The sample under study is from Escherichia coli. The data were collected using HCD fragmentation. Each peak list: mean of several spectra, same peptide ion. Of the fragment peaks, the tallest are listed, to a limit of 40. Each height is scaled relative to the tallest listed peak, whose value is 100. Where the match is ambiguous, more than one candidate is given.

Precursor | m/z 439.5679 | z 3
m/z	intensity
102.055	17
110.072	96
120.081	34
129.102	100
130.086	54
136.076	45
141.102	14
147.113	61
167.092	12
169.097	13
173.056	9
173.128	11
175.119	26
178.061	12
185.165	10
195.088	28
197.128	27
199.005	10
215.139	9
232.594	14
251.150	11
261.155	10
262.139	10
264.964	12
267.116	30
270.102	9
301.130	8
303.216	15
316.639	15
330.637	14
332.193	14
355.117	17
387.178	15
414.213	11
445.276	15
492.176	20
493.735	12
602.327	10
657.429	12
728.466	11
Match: GHC[+57.0215]HPALVNALK, 99%
Mods: carbamidomethylation on C3
Calculated monoisotopic mass: 1315.6819 Da
Intensity explained: 58%
Protein match: Acetylornithine/succinyldiaminopimelate aminotransferase (argD, P18335)
Organism: Escherichia coli
Assignments:
- immonium H, 110.07
- y1-H2O, 129.10
- y1-NH3, 130.09
- int(PA-CO), 141.10
- y1, 147.11
- a2, 167.09
- int(PA), 169.10
- b3++, 178.06
- b2, 195.09
- b6++, 330.64
- b3, 355.12
- b7++, 387.18
- y4, 445.28
- b4, 492.18
- b9++, 493.74
- y6, 657.43
- y7, 728.47